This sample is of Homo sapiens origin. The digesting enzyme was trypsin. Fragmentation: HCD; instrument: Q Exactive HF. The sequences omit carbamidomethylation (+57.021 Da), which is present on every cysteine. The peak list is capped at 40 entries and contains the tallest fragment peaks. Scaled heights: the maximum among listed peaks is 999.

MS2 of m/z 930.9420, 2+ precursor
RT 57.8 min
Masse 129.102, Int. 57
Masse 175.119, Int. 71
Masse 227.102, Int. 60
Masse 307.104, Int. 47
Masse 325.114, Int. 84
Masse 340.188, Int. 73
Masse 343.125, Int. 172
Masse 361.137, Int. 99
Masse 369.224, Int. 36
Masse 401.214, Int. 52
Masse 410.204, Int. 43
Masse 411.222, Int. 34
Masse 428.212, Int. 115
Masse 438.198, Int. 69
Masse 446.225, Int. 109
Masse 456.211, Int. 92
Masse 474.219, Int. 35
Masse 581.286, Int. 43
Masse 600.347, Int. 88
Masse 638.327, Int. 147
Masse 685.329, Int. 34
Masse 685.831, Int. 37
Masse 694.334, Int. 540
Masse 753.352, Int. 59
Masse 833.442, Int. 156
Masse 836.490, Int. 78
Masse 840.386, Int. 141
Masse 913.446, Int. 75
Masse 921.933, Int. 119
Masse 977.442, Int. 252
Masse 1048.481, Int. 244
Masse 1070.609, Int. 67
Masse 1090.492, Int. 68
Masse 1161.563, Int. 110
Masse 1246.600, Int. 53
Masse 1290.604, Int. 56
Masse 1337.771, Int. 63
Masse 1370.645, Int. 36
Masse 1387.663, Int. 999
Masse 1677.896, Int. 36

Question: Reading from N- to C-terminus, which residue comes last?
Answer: Arginine [R].

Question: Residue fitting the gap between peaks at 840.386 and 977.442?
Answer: The residue mass of histidine (H) is 137.059, which matches the gap of 137.056.

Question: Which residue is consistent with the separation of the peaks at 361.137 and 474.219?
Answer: That is a gap of 113.082, so it matches leucine or isoleucine (L/I) (residue mass 113.084).

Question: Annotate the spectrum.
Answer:
175.119,y1
227.102,internal-PE
340.188,internal-IPE
343.125,b4-18
361.137,b4
411.222,internal-PELA
446.225,a5
456.211,b5-18
474.219,b5
581.286,y10^2+
638.327,y5
685.329,y12-18^2+
685.831,y12-18^2+ isotope
694.334,y12^2+
753.352,y6
840.386,y7
921.933,precursor-18^2+
977.442,y8
1048.481,y9
1161.563,y10
1290.604,y11
1370.645,y12-17
1387.663,y12

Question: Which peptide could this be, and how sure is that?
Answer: EGSSIPELAHSDAYQTR
Certainty: 99%
Competing matches: -

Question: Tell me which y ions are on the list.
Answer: y1, y5, y6, y7, y8, y9, y10, y11 and y12.

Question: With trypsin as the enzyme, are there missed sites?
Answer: Missed sites: 0.